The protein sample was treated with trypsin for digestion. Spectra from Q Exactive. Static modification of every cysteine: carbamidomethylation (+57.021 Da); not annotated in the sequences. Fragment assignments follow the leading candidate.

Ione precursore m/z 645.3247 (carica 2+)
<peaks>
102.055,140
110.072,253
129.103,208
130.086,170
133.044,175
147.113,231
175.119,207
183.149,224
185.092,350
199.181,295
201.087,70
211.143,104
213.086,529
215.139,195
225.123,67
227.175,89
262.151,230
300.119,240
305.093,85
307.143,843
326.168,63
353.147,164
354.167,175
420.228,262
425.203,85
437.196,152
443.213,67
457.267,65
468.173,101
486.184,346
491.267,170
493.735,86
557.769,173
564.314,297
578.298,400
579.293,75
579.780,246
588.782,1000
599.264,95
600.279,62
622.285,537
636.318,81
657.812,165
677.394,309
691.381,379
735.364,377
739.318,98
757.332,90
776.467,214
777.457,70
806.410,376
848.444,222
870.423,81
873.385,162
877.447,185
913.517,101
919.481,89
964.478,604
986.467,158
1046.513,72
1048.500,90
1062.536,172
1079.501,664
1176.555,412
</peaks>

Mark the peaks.
y1-H2O at 129.103, y1-NH3 at 130.086, Imm-C(cam) at 133.044, y1 at 147.113, a2 at 183.149, int. PD-CO at 185.092, b2 at 211.143, int. PD at 213.086, int. PDS at 300.119, y2 at 307.143, b3 at 326.168, y3 at 420.228, int. PDSAD at 486.184, y4 at 491.267, y5 at 578.298, y11-H2O++ at 579.780, y11++ at 588.782, b6 at 599.264, precursor-H2O++ at 636.318, y6 at 691.381, y7 at 806.410, b9 at 870.423, y8 at 877.447, y9 at 964.478, y10 at 1079.501, y11 at 1176.555

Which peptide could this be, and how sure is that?
1. IPDSADLSAICK	confident

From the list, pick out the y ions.
y1, y2, y3, y4, y5, y6, y7, y8, y9, y10 and y11.

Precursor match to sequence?
Calculated m/z 645.3239 implies an error of +1.2 ppm.